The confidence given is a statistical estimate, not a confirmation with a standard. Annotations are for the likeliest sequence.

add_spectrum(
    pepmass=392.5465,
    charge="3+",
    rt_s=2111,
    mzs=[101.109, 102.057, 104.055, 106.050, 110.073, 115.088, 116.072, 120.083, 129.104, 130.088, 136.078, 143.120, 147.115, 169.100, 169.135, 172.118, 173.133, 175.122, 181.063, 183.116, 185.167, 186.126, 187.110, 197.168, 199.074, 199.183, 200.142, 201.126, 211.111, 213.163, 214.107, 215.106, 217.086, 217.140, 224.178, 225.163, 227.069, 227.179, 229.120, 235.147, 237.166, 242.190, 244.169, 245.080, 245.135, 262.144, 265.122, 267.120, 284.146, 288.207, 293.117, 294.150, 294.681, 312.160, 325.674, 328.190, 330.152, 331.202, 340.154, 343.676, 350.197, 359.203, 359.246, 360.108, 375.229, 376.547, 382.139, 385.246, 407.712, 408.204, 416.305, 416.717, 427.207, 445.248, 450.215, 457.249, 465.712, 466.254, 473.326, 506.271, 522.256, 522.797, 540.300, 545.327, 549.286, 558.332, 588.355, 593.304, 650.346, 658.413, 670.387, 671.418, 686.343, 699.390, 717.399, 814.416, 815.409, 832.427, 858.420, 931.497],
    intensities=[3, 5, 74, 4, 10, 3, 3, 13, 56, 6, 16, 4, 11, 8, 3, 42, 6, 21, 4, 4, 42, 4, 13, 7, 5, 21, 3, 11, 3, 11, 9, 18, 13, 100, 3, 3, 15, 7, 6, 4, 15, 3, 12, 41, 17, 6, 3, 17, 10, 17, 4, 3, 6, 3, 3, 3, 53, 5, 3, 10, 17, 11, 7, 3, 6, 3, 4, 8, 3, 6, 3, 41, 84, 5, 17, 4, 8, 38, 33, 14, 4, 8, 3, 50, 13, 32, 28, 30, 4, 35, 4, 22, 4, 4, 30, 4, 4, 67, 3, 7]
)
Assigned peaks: K immonium = 101.109, E immonium = 102.057, M immonium = 104.055, y1 = 175.122, y3-NH3++ = 200.142, a2 = 217.140, y4++ = 237.166, b2 = 245.135, y2 = 288.207, y5++ = 294.681, int LVD = 328.190, y6-H2O++ = 350.197, y6++ = 359.203, int DED = 360.108, y7-H2O++ = 407.712, y7-NH3++ = 408.204, y3 = 416.305, y7++ = 416.717, y8-H2O++ = 457.249, y8++ = 466.254, y4 = 473.326, y9++ = 522.797, y5 = 588.355, y6-H2O = 699.390, y6 = 717.399, y7-H2O = 814.416, y7 = 832.427, y8 = 931.497
Match: MLVDEDGKLR, near certain, 99%
Modifications: none; Precursor error: +13.6 ppm; Share of listed intensity explained: 38%; Bonds covered: 9 of 9; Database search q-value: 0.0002; Order taken from the database: none

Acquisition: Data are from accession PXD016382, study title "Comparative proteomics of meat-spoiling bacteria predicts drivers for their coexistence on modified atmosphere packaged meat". The sample: material: bacterial cells; medium: meat simulation medium; time: exponential growth phase. Proteolytic enzyme: trypsin. The measurements used Q Exactive HF-X as the mass spectrometer and HCD for fragmentation.